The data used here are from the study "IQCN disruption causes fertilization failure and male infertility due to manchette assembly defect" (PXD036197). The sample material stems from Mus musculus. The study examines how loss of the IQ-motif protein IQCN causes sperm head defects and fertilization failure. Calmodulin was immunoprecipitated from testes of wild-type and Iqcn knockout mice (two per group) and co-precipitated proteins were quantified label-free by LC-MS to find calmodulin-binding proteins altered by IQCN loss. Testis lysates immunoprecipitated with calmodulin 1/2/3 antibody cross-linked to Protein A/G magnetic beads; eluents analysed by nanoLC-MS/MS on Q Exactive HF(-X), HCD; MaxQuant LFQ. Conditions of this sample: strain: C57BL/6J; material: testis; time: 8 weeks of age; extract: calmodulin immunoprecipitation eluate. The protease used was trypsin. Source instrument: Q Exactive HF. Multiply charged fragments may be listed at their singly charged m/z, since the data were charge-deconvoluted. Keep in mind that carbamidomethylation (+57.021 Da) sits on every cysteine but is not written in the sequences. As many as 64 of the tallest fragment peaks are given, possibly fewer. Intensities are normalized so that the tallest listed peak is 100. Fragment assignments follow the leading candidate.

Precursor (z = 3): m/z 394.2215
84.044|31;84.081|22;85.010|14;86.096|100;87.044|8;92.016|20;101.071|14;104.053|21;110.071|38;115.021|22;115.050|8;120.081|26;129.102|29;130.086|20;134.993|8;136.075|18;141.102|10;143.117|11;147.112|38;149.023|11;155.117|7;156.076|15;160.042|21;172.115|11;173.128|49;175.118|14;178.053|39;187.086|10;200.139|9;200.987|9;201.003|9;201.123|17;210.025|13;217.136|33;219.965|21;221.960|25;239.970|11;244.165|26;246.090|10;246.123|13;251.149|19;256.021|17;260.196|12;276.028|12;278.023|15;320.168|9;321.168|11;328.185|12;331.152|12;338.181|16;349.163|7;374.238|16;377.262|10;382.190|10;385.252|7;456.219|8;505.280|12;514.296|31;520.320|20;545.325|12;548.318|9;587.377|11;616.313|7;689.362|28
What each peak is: y1 +K at 147.112 | y2 +L at 260.196 | y4 +GG at 374.238 | y5 +M at 505.280 | b2 +SL at 201.123 | b3 +H at 338.181 | b5 +PL at 548.318 | y1-H2O at 129.102 | y1-NH3 at 130.086 | y6-NH3 at 616.313 | b3-H2O at 320.168 | a2 at 173.128 | a5 at 520.320 | int. MGG at 246.090 | Q-NH3 immonium at 84.044 | K-NH3 immonium at 84.081 | L/I immonium at 86.096 | Q immonium at 101.071 | M immonium at 104.053 | H immonium at 110.071
Interpretation: SLHPLQMGGLK
Confidence in the match: 99%
Elemental formula: C52H89N15O14S | Calculated monoisotopic mass: 1179.6434 Da | Precursor mass error: -0.6 ppm | Cleavages seen: 7 of 10 | Taxon: Mus musculus